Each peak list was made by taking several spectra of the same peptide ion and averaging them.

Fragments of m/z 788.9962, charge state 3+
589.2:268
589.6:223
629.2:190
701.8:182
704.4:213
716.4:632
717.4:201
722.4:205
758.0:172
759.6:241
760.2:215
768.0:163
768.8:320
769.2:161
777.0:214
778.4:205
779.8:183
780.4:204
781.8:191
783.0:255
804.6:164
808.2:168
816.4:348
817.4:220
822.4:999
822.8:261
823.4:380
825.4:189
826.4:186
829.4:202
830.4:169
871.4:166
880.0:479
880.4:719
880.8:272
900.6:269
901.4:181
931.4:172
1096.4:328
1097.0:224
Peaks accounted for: 629.2 is y5, 716.4 is y6, 829.4 is y7, 900.6 is y8, 822.4 is y14++, 880.0 is y15++, 722.4 is b7, 768.8 is b14++, 825.4 is b15++, 1096.4 is b20++, 704.4 is b7-H2O, 816.4 is b15-H2O++, 717.4 is y6 M+1, 901.4 is y8 M+1
Interpretation: DM(+15.99)SGTVDPQEM(+15.99)NQAISSM(+15.99)GYR, 90%
Elemental formula: C93H149N27O39S3; Explained intensity: 44%; Order not shown by the fragments: D1-V6, P8-Q13, S17-Y20

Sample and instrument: Species sampled: Danio rerio. Fragment ions were generated by CID. Low-resolution MS/MS; allow 0.5 m/z on fragment masses.